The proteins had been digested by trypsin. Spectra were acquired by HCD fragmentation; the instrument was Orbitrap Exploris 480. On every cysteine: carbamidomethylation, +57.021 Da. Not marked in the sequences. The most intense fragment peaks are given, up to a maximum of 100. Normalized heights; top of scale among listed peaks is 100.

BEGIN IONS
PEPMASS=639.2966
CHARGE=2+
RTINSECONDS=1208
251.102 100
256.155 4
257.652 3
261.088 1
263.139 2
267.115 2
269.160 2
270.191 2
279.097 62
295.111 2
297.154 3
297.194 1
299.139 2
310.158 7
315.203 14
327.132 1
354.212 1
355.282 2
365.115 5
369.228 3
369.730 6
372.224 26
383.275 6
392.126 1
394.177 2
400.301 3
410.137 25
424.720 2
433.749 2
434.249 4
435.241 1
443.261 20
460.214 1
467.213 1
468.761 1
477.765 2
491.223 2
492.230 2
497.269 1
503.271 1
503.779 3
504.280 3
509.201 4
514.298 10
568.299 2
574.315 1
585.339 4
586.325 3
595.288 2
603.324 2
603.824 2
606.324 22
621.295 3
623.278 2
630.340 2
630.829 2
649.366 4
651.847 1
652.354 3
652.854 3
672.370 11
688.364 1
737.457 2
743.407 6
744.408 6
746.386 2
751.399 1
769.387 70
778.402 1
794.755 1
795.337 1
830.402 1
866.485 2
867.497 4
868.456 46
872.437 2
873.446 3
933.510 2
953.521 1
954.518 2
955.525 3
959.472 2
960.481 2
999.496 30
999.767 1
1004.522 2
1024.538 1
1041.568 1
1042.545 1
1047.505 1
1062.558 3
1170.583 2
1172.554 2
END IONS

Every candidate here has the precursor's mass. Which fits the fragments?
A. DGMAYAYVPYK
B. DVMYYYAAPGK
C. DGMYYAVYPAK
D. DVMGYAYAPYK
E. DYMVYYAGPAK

(E)

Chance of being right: 0.99
Assigned peaks:
- 251.10: a2
- 261.09: b2-H2O
- 263.14: int. VY
- 267.12: int. YM-CO
- 279.10: b2
- 295.11: int. YM
- 297.15: int. AGPA
- 297.19: y3-H2O
- 299.14: int. YY-CO
- 315.20: y3
- 327.13: int. YY
- 354.21: y4-H2O
- 372.22: y4
- 392.13: b3-H2O
- 394.18: int. YMV
- 410.14: b3
- 443.26: y5
- 509.20: b4
- 606.32: y6
- 769.39: y7
- 868.46: y8
- 999.50: y9